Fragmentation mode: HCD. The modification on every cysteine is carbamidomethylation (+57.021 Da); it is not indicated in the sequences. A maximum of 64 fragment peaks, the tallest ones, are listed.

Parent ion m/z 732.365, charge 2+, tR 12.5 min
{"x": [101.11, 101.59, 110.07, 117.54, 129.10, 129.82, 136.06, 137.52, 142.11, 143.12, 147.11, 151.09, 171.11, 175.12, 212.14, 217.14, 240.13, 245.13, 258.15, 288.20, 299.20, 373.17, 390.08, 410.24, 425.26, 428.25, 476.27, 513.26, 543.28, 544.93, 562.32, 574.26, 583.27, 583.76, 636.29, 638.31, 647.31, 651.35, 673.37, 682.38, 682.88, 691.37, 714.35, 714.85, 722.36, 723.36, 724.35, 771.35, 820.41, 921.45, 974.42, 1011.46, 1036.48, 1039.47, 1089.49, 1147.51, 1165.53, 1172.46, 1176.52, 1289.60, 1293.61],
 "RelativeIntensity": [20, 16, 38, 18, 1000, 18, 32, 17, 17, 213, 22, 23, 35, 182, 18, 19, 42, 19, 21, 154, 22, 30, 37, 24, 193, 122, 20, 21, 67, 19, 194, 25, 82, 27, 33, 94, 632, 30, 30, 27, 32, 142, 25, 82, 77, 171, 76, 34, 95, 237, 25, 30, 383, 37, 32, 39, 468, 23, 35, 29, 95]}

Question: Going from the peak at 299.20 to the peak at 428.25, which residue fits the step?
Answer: A gap of 129.05 fits glutamate (E), residue mass 129.04.

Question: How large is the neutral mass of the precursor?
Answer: 1462.715 Da, i.e. (m/z − 1.00728) × 2.

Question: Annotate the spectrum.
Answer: 175.12 [y1 +R], 288.20 [y2 +L], 425.26 [y3 +H], 562.32 [y4 +H], 691.37 [y5 +E], 820.41 [y6 +E], 921.45 [y7 +T], 1036.48 [y8 +D], 1165.53 [y9 +E], 583.27 [y9^2], 1293.61 [y10 +K], 647.31 [y10^2], 171.11 [b2 +GI], 299.20 [b3 +K], 428.25 [b4 +E], 543.28 [b5 +D], 1039.47 [b9], 1176.52 [b10 +H], 1289.60 [b11 +L], 1147.51 [y9-H2O], 574.26 [y9-H2O^2], 638.31 [y10-H2O^2], 410.24 [b4-H2O], 143.12 [a2], 723.36 [prec-H2O^2], 240.13 [internal-KE-H2O], 258.15 [internal-KE], 373.17 [internal-KED], 101.11 [imm. K], 110.07 [imm. H]

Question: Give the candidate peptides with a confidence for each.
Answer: {"GIKEDTEEHHLR": 0.99}

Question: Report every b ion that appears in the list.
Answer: b2, b3, b4, b5, b9, b10 and b11.

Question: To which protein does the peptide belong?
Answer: Heterogeneous nuclear ribonucleoprotein A1 (HNRNPA1, P09651), residues 111 to 122; the same sequence is also encoded elsewhere (other genes: 3).